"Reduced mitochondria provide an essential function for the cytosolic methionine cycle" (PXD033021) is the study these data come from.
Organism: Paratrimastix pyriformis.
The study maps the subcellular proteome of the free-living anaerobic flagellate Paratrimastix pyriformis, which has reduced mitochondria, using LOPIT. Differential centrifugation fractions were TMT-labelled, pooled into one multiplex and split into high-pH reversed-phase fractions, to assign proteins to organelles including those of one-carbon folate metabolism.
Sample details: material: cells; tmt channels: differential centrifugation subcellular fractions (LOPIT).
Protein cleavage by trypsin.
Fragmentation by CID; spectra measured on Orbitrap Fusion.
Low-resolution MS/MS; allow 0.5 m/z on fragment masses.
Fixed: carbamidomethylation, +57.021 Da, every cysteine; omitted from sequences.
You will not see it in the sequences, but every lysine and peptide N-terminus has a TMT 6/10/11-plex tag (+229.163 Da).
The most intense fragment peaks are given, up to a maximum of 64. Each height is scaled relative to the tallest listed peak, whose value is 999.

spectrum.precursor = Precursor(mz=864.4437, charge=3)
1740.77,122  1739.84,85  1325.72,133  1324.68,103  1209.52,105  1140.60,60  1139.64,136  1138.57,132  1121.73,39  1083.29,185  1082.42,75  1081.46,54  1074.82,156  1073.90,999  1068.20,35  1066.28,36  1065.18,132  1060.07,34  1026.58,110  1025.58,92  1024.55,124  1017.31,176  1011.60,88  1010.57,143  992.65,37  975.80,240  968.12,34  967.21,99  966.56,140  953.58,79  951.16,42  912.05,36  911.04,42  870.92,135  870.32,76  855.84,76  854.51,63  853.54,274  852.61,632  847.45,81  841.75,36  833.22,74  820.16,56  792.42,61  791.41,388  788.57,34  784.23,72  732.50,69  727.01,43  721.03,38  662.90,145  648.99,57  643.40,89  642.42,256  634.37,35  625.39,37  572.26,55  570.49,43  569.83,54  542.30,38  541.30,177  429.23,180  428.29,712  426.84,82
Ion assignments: 426.84 = y8 2+ | 428.29 = y4 | 429.23 = y4 isotope | 541.30 = y5 | 542.30 = y5 isotope | 570.49 = y11 2+ | 572.26 = b4 | 634.37 = y12 2+ | 642.42 = y6 | 643.40 = y6 isotope | 662.90 = b10 2+ | 727.01 = b11 2+ | 732.50 = b5 | 791.41 = b12 2+ | 820.16 = b13 2+ | 852.61 = y8 | 853.54 = y8 isotope | 953.58 = y9 | 966.56 = b16-H2O 2+ | 975.80 = b16 2+ | 992.65 = y10-H2O | 1010.57 = y10 or y18 2+ | 1017.31 = b17-H2O 2+ | 1024.55 = b7 | 1025.58 = b7 isotope | 1073.90 = b18-H2O 2+ | 1081.46 = b8 | 1138.57 = b9 | 1139.64 = y11 | 1140.60 = y11 isotope | 1209.52 = b21 2+ | 1324.68 = b10 | 1739.84 = b14
Putative peptide: AASLCEYGGWQEGTPITLPGVR [99%]
Modifications: only the fixed ones; Chemical formula: C112[13C]4H180N29[15N]O35S; Calculated mass: 2590.3053 Da; Mass error: +1.5 ppm; Backbone bonds with an ion: 14 of 21; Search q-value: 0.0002; Protein's organism: Paratrimastix pyriformis; Order not fixed by the main ion series: A1-L4, E6-Y7, P15-I16, P19-V21